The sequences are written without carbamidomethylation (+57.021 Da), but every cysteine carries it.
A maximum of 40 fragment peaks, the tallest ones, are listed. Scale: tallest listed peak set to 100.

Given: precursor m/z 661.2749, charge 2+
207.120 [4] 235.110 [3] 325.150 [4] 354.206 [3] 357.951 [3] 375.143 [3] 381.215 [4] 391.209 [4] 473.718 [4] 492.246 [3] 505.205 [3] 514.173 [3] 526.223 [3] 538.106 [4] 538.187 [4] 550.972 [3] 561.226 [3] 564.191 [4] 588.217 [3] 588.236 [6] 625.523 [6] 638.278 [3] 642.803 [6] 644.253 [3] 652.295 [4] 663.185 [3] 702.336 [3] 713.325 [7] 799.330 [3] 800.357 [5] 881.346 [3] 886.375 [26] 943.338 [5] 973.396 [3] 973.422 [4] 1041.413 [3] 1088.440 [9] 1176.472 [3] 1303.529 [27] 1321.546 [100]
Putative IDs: {"FSNSSSSN(deam)EFSK": "65%"}
Observed mass: 1320.535 Da
Matched peaks:
mz,ion
235.11,b2
381.22,y3
492.25,y4-H2O
505.21,b5-H2O
886.38,y8
973.42,y9
1321.55,precursor

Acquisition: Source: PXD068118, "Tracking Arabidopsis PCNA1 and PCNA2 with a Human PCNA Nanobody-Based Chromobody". The sample under study is from Arabidopsis thaliana. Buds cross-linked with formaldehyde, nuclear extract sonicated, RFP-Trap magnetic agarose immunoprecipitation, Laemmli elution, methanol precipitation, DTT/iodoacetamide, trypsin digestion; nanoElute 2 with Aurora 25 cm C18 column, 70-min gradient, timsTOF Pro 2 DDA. Sample details: material: flower buds; genotype: pPCNA1-PCNA1-TagRFP expressing; treatment: pull-down with RFP-Trap; extract: formaldehyde cross-linked RFP-Trap immunoprecipitate. The peptides result from digestion with trypsin. The mass spectrometer used for acquisition was timsTOF Pro 2.